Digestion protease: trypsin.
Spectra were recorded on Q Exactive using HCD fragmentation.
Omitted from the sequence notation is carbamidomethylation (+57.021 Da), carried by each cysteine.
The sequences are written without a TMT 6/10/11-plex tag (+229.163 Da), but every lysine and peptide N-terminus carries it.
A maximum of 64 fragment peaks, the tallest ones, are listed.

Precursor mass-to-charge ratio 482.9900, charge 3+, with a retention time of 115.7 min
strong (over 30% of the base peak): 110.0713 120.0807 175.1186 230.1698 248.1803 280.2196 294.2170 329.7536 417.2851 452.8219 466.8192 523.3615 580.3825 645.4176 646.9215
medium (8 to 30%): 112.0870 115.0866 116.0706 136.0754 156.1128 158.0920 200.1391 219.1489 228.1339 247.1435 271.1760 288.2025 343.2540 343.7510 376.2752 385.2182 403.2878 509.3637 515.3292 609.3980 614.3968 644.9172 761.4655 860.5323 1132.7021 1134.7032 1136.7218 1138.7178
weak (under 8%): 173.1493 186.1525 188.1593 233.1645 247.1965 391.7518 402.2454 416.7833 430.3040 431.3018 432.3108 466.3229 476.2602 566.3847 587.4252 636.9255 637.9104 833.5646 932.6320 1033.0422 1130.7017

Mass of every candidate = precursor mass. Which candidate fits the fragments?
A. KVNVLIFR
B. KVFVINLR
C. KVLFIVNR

B, i.e. KVFVINLR.

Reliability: 99%
Annotation: y1 +R = 175.1186, y2 +L = 288.2025, y3 +N = 402.2454, y4 +I = 515.3292, y5 +V = 614.3968, y6 +F = 761.4655, y7 +V = 860.5323, b1 +K = 587.4252, b1^2 = 294.2170, b2^2 +V = 343.7510, b3 +F = 833.5646, b3^2 = 417.2851, b4 +V = 932.6320, b4^2 = 466.8192, b5^2 +I = 523.3615, b6^2 +N = 580.3825, b7^2 +L = 636.9255, y1-NH3 = 158.0920, y2-NH3 = 271.1760, y3-NH3 = 385.2182, IN-CO internal = 200.1391, VF-CO internal = 219.1489, IN internal = 228.1339, VF internal = 247.1435, imm R-NH3 = 112.0870, imm F = 120.0807, tag ion = 230.1698